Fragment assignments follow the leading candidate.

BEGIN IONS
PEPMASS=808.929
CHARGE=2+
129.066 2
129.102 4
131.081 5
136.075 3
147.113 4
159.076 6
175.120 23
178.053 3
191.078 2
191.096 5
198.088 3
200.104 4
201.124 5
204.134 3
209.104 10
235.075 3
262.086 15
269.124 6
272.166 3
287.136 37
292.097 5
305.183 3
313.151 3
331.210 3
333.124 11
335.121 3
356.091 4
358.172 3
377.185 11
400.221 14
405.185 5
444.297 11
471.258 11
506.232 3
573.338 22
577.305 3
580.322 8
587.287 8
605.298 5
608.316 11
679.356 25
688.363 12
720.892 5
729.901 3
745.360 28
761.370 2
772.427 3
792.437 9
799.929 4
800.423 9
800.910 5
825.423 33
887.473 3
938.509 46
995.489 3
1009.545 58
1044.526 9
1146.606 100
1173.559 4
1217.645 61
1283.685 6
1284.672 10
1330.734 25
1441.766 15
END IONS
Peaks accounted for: 175.120 is y1 +R | 331.210 is y3 +GV | 444.297 is y4 +L | 573.338 is y5 +E | 688.363 is y6 +D | 825.423 is y7 +H | 938.509 is y8 +L | 1009.545 is y9 +A | 1146.606 is y10 +H | 1217.645 is y11 +A | 1330.734 is y12 +L | 729.901 is y13++ +Q | 159.076 is b2 +SA | 287.136 is b3 +Q | 400.221 is b4 +L | 471.258 is b5 +A | 608.316 is b6 +H | 679.356 is b7 +A | 792.437 is b8 +L | 1044.526 is b10 +HD | 1173.559 is b11 +E | 587.287 is b11++ | 1441.766 is y13-NH3 | 720.892 is y13-H2O++ | 269.124 is b3-H2O | 131.081 is a2 | 580.322 is a6 | 799.929 is prec-H2O++ | 800.423 is prec-NH3++ | 200.104 is int AQ | 209.104 is int AH
Proposed sequence: SAQLAHALHDELGVR, 99%
PTMs: none
Elemental formula: C69H113N23O22
Monoisotopic mass: 1615.8431 Da
Matched intensity: 77%
Bond coverage: 12 of 14
From protein: Long-chain-fatty-acid--CoA ligase (SRIMR7_18800, A0ABY3Z6Y0)
Residues: 49-63
Organism: Streptomyces rimosus
Measured neutral mass: 1615.843 Da
Order taken from the database: S1-A2, G13-V14

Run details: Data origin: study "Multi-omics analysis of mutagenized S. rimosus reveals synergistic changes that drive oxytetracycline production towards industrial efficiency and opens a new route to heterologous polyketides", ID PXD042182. Sample from Streptomyces rimosus subsp. rimosus. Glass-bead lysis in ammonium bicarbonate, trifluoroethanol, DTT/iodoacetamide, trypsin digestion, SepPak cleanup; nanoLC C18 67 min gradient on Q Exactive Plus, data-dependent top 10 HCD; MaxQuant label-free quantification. Conditions of this sample: material: cells. Digestion enzyme: trypsin. Fragment peaks have been charge-reduced to 1+ wherever their charge could be determined.